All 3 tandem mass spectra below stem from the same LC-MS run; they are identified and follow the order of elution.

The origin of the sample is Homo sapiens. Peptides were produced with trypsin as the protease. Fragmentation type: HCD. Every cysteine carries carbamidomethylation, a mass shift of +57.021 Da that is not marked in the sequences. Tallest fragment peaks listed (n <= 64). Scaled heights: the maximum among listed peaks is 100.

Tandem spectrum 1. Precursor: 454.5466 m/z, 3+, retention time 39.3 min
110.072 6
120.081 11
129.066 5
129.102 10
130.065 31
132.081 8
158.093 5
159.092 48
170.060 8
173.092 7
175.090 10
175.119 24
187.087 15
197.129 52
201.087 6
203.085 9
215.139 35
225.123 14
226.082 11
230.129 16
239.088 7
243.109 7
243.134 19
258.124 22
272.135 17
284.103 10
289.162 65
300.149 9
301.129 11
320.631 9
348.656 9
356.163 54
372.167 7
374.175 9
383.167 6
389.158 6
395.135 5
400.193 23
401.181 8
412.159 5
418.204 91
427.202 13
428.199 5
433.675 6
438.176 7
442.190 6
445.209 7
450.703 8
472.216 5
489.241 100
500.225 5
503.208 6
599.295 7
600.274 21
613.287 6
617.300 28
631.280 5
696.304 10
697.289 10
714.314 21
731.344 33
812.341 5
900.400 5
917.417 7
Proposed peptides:
1. ELMAWNQAENR [0.99]
Measured neutral mass: 1360.618 Da
Assignments: y4 at 489.241; y3 at 418.204; y2 at 289.162; b3-H2O at 356.163; Imm-W at 159.092; a2 at 215.139; y6 at 731.344; y5 at 617.300; y1 at 175.119; y3-H2O at 400.193; internal AW at 258.124; y5-NH3 at 600.274; y6-NH3 at 714.314; b2 at 243.134; y2-NH3 at 272.135; internal AW-CO at 230.129; b2-H2O at 225.123; b4-H2O at 427.202; internal WN at 301.129; internal MA-CO at 175.090; y5-H2O^2 at 300.149; internal MA at 203.085; b3 at 374.175; y7-NH3^2 at 450.703; y3-NH3 at 401.181; y5-H2O at 599.295; internal AWN at 372.167; y7 at 917.417; internal AE-CO at 173.092; b4 at 445.209; internal NQ at 243.109; internal AE at 201.087; internal MAWN at 503.208; y7-NH3 at 900.400; y4-NH3 at 472.216; internal AWNQ at 500.225; y1-NH3 at 158.093

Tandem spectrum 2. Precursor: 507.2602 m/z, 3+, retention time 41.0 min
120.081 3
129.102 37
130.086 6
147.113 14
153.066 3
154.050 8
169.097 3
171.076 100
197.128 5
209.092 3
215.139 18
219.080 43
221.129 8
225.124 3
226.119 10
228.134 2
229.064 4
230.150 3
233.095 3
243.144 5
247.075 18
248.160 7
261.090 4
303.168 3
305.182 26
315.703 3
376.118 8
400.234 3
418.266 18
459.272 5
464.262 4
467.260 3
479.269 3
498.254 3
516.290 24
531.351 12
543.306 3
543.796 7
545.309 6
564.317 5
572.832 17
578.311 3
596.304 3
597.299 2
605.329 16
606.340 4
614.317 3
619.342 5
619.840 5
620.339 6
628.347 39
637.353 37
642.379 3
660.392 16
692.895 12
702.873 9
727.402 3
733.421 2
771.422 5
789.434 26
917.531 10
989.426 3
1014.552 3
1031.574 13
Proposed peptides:
1. N[Deamidated]MEINKEELLGTK [0.99]
Measured neutral mass: 1518.759 Da
Assignments: a2 at 219.080; y11-H2O^2 at 628.347; y1-H2O at 129.102; y11^2 at 637.353; y3 at 305.182; y7 at 789.434; y9^2 at 516.290; b2 at 247.075; y4 at 418.266; y10^2 at 572.832; y6 at 660.392; y1 at 147.113; y9 at 1031.574; y5 at 531.351; y8 at 917.531; y12^2 at 702.873; b3 at 376.118; y2 at 248.160; y1-NH3 at 130.086; y8^2 at 459.272; y7-H2O at 771.422; internal NK at 243.144; y10-NH3^2 at 564.317; b2-H2O at 229.064; internal ME at 261.090; b8 at 989.426; y9-NH3 at 1014.552; y6-H2O at 642.379; internal ME-CO at 233.095; y2-H2O at 230.150; internal IN at 228.134

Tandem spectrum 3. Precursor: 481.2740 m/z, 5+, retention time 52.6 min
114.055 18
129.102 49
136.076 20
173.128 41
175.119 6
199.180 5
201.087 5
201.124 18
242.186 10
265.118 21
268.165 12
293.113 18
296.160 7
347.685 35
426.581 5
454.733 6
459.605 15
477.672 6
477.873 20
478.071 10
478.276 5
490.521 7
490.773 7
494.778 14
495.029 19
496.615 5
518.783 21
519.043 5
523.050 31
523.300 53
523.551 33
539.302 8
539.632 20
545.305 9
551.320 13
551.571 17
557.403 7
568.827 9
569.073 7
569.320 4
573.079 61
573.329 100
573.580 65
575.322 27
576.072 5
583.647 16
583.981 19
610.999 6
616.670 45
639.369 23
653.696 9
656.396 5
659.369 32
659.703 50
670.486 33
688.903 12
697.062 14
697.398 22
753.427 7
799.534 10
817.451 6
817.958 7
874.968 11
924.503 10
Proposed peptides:
1. [Acetyl]-ASLLKVDQEVKLKVDSFRER [0.99]
Measured neutral mass: 2401.334 Da
Assignments: y16^3 M+1 at 659.703; y15^3 at 616.670; y5^2 at 347.685; y16^3 at 659.369; y9^2 at 575.322; y10^2 at 639.369; y17^3 M+1 at 697.398; y8^2 at 518.783; prec-NH3^5 at 477.873; y14^3 M+1 at 583.981; b1 at 114.055; y14^3 at 583.647; y11^3 at 459.605; y17^3 at 697.062; y11^2 at 688.903; y14^2 at 874.968; prec-NH3^5 M+1 at 478.071; y15^2 at 924.503; y13^3 at 545.305; y13^2 M+1 at 817.958; b3-H2O at 296.160; y12^2 at 753.427; y1 at 175.119; y7^2 at 454.733; y13^2 at 817.451; prec-H2O^5 at 477.672; y10^3 at 426.581; prec-NH3^5 M+2 at 478.276; b2 at 201.087